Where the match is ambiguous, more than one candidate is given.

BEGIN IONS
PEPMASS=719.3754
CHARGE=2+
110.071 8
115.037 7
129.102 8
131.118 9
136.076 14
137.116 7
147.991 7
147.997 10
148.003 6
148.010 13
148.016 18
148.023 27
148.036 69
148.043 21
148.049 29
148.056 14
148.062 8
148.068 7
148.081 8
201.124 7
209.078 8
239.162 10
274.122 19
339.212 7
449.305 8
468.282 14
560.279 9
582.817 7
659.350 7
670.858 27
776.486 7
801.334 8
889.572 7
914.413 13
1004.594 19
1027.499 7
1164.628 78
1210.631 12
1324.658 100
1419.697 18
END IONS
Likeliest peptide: IC[Carbamidomethyl]C[Carbamidomethyl]DLDVLASK[Label:13C(6)15N(2)]K[Label:13C(6)15N(2)]
Estimated confidence: 99%
Molecular formula: C47[13C]12H104N12[15N]4O20S2 | Intensity explained: 37% | Backbone bonds with an ion: 6 of 11 | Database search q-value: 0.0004 | Species: Homo sapiens | Neutral mass: 1436.736 Da
Peaks accounted for:
- y_11, 1324.658
- y_10, 1164.628
- y_9, 1004.594
- b_2, 274.122
- y_4, 449.305
- y_7, 776.486
- y_8, 889.572
- y_10^2+, 582.817
- y_1-H2O, 137.116

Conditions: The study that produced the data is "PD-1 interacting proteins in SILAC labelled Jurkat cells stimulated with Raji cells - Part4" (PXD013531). Material from Homo sapiens was analysed. Jurkat-PD-1-OST cells mixed with SILAC heavy (Lys8/Arg10) Raji cells plus SEE, lysed in n-dodecyl-β-maltoside, Strep-Tactin affinity purification, trypsin digestion; Orbitrap Fusion Lumos HCD data-dependent acquisition. Cleavage enzyme: trypsin. What were the spectra measured on? Orbitrap Fusion Lumos. Peaks come from MaxQuant's processed lists, in which most multiply charged fragments are given as 1+.